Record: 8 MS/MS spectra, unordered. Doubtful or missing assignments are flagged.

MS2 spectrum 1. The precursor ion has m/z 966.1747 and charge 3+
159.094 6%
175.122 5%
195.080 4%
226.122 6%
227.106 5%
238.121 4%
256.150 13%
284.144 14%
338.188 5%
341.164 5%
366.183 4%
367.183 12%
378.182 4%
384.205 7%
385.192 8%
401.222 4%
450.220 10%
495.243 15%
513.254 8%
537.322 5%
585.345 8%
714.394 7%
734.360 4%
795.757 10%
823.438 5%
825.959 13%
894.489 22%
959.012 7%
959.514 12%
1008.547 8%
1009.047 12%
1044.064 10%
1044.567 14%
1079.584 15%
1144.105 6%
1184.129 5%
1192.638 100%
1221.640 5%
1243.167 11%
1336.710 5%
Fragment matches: 175.122 [y1 +R], 825.959 [y13^2], 894.489 [y14^2 +H], 959.012 [y15^2 +E], 1008.547 [y16^2 +V], 1044.064 [y17^2 +A], 1079.584 [y18^2 +A], 1144.105 [y19^2 +E], 1192.638 [y20^2 +P], 1243.167 [y21^2 +T], 226.122 [b3 +AGP], 513.254 [b5 +WT], 1184.129 [y20-NH3^2], 495.243 [b5-H2O], 159.094 [imm W], 959.514 [y15^2 iso1], 1009.047 [y16^2 iso1], 1044.567 [y17^2 iso1]
Likeliest peptide: AGPWTPEAAVEHPEAVRQLHREFLR (confidence 0.90)

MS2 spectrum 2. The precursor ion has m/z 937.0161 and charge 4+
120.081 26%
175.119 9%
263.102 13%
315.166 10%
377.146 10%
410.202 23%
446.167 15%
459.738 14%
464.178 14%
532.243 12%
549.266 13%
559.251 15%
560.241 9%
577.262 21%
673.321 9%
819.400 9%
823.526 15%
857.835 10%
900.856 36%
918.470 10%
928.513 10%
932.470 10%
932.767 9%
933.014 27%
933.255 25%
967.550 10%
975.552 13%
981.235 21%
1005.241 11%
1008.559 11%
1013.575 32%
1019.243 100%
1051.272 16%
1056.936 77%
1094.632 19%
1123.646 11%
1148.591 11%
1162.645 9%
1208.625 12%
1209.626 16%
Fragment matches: 175.119 [y1 +R], 823.526 [y13^2], 857.835 [y21^3], 900.856 [y22^3 +E], 981.235 [y24^3 +QI], 1019.243 [y25^3 +N], 1056.936 [y26^3 +I], 1094.632 [y27^3 +L], 1123.646 [y28^3 +S], 263.102 [b2 +FD], 377.146 [b3 +N], 464.178 [b4 +S], 577.262 [b5 +L], 446.167 [b4-H2O], 559.251 [b5-H2O], 560.241 [b5-NH3], 673.321 [b6-NH3], 549.266 [a5], 932.767 [prec-NH3^4], 315.166 [int NSL], 120.081 [imm F], 933.014 [prec-NH3^4 iso1]
Likeliest peptide: FDNSLINQIENLNIQVEDIRIRAILSTYRKR (confidence 0.90)

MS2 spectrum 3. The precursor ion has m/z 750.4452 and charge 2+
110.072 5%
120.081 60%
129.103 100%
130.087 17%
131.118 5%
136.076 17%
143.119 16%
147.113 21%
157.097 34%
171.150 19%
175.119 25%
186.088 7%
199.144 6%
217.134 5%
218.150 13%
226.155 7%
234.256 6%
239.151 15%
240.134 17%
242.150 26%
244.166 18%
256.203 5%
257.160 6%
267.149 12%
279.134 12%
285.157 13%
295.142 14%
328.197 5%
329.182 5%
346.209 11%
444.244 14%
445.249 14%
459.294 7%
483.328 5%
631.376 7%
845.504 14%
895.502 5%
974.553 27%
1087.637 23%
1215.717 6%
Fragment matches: 147.113 [y1 +K], 218.150 [y2 +A], 346.209 [y3 +Q], 459.294 [y4 +L], 631.376 [y6 +TA], 845.504 [y8 +TL], 974.553 [y9 +E], 1087.637 [y10 +L], 157.097 [b1 +(+43.01)-L], 285.157 [b2 +Q], 130.087 [y1-NH3], 328.197 [y3-H2O], 329.182 [y3-NH3], 267.149 [b2-H2O], 129.103 [a1], 257.160 [a2], 242.150 [int LQ]
Likeliest peptide: (+43.01)-LQKLETLTALQAK (confidence 0.99)

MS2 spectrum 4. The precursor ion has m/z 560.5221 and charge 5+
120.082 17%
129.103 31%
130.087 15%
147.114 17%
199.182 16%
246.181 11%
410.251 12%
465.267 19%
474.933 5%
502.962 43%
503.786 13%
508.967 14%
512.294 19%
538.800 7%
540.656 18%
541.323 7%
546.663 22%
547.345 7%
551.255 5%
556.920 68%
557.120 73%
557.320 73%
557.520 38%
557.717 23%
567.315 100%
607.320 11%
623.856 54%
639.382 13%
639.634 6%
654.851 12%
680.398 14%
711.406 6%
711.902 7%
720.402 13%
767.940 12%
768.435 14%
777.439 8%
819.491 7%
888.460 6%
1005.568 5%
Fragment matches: 147.114 [y1 +K], 246.181 [y2 +V], 547.345 [y5 +STI], 819.491 [y8 +SGK], 410.251 [y8^2], 1005.568 [y10 +GE], 538.800 [y11^2 +A], 567.315 [y12^2 +G], 623.856 [y13^2 +L], 680.398 [y14^2 +L], 607.320 [b11^2], 720.402 [b13^2 +LL], 129.103 [y1-H2O], 130.087 [y1-NH3], 654.851 [b12-H2O^2], 767.940 [b14-H2O^2], 768.435 [b14-NH3^2], 556.920 [prec-H2O^5], 557.120 [prec-NH3^5], 557.320 [prec-NH3^5 iso1], 557.520 [prec-NH3^5 iso2], 557.717 [prec-NH3^5 iso3]
Likeliest peptide: EDGEKAAREVKLLLLGAGESGKSTIVK (confidence 0.90)

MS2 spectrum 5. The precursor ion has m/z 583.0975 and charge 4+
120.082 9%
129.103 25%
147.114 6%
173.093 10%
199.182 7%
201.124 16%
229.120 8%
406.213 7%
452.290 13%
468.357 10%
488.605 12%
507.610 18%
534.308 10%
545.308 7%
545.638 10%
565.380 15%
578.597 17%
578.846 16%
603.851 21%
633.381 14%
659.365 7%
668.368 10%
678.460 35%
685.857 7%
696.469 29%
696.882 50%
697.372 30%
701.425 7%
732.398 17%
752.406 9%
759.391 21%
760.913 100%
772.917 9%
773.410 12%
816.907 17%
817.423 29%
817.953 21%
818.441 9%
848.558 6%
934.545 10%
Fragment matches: 147.114 [y1 +K], 406.213 [y3 +QM], 534.308 [y4 +K], 633.381 [y5 +V], 934.545 [y8 +STI], 603.851 [y11^2 +SGK], 668.368 [y12^2 +E], 696.882 [y13^2 +G], 732.398 [y14^2 +A], 488.605 [y14^3], 760.913 [y15^2 +G], 507.610 [y15^3], 545.308 [y16^3 +L], 229.120 [b2 +EV], 696.469 [b6], 129.103 [y1-H2O], 659.365 [y12-H2O^2], 752.406 [y15-NH3^2], 452.290 [b4-H2O], 565.380 [b5-H2O], 678.460 [b6-H2O], 848.558 [b8-H2O], 201.124 [a2], 578.597 [prec-H2O^4], 578.846 [prec-NH3^4], 468.357 [int KLLL], 545.638 [y16^3 iso1]
Likeliest peptide: EVKLLLLGAGESGKSTIVKQMK (confidence 0.99)

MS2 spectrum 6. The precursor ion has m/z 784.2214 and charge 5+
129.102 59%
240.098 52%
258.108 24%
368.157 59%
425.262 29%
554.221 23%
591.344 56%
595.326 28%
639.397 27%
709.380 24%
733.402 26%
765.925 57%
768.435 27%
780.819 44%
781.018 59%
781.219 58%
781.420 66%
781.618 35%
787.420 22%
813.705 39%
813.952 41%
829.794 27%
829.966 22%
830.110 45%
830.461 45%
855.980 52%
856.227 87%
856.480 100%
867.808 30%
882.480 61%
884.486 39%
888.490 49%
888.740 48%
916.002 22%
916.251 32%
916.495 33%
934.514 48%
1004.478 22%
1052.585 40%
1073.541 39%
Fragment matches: 425.262 [y3 +HIR], 639.397 [y5 +TI], 768.435 [y6 +E], 882.480 [y7 +N], 1052.585 [y9 +GL], 595.326 [y10^2 +H], 709.380 [y12^2 +VE], 765.925 [y13^2 +L], 829.966 [y14^2 +K], 591.344 [y15^3 +I], 240.098 [b2 +(-17.03)-QQ], 368.157 [b3 +Q], 554.221 [b5 +EG], 1004.478 [b9], 1073.541 [b19^2], 780.819 [prec-NH3^5], 781.018 [prec-NH3^5 iso1], 781.219 [prec-NH3^5 iso2], 781.420 [prec-NH3^5 iso3]
Likeliest peptide: (-17.03)-QQQEGLSHLISIIKDDLEDIKLVEHGLNETIHIR (confidence 0.90)

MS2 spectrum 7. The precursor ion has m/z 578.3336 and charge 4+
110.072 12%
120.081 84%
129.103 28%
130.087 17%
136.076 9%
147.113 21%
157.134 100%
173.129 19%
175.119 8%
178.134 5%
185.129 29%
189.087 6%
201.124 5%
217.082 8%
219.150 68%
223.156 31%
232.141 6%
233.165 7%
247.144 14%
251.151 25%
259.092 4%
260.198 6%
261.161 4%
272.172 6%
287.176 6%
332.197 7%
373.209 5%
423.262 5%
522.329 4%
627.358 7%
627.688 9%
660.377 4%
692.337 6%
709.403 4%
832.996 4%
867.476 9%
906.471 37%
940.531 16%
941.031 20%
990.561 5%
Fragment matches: 147.113 [y1 +K], 260.198 [y2 +I], 423.262 [y3 +Y], 522.329 [y4 +V], 940.531 [y15^2], 627.358 [y15^3], 660.377 [y16^3 +V], 709.403 [y17^3 +F], 185.129 [b2 +AL], 332.197 [b3 +F], 129.103 [y1-H2O], 130.087 [y1-NH3], 157.134 [a2], 189.087 [int SE-CO], 217.082 [int SE], 219.150 [int FV-CO], 233.165 [int LF-CO], 247.144 [int FV], 259.092 [int EE], 261.161 [int LF], 120.081 [imm F], 136.076 [imm Y], 627.688 [y15^3 iso1], 941.031 [y15^2 iso1]
Likeliest peptide: ALFVSEEEKKLTRKEVYIK (confidence 0.90)

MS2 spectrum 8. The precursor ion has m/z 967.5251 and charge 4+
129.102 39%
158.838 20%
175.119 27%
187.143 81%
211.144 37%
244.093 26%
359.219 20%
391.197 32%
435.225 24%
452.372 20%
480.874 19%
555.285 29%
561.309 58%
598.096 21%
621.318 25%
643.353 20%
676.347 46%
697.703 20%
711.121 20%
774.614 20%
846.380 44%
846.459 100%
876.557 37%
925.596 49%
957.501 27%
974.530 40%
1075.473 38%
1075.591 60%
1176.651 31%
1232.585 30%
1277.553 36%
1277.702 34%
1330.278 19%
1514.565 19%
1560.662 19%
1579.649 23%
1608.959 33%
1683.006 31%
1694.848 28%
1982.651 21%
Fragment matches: 175.119 [y1 +R], 391.197 [y3 +SE], 561.309 [y5 +GL], 1075.591 [y32^3], 643.353 [b6], 187.143 [a2], 555.285 [int PLAGTD]
Likeliest peptide: TIQDKGIVVGIKVDKGVVPLAGTDGETTTQGLDGLSER (confidence 0.60)

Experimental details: The sample material stems from Homo sapiens. The peptides result from digestion with trypsin. Fragmentation | HCD.